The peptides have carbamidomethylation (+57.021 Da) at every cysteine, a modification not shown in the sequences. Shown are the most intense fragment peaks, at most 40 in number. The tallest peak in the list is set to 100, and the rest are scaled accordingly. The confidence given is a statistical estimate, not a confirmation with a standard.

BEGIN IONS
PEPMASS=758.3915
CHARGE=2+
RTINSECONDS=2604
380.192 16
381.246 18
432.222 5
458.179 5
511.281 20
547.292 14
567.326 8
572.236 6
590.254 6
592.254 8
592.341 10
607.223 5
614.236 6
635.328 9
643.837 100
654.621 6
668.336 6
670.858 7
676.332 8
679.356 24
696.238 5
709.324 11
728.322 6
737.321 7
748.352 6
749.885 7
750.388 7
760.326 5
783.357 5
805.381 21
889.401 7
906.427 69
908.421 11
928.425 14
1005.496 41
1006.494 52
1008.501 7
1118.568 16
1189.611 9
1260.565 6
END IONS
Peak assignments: 547.292 [y4]; 676.332 [y5 +E]; 805.381 [y6 +E]; 906.427 [y7 +T]; 1005.496 [y8 +V]; 1118.568 [y9 +L]; 1189.611 [y10 +A]; 643.837 [y11(2+) +P]; 679.356 [y12(2+) +A]; 511.281 [b6]; 889.401 [y7-NH3]; 635.328 [y11-NH3(2+)]; 380.192 [b5-H2O]; 592.341 [b7-H2O]; 749.885 [prec-NH3(2+)]; 381.246 [int(PALV)]; 750.388 [prec-NH3(2+)+i]
ID: GTAPALVTEEMLQR, probability 99%
PTMs: none; Monoisotopic mass: 1514.7763 Da; Precursor mass error: -5.2 ppm; Explained intensity: 66%; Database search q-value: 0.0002; Cleavage: one end was not made by the enzyme; Order taken from the database: G1-T2, M11-R14

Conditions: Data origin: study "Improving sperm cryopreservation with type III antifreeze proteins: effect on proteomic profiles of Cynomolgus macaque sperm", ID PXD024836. Recorded for this sample: organism: Macaca fascicularis; material: sperm. Protein digestion was performed with trypsin. The instrument used was timsTOF Pro.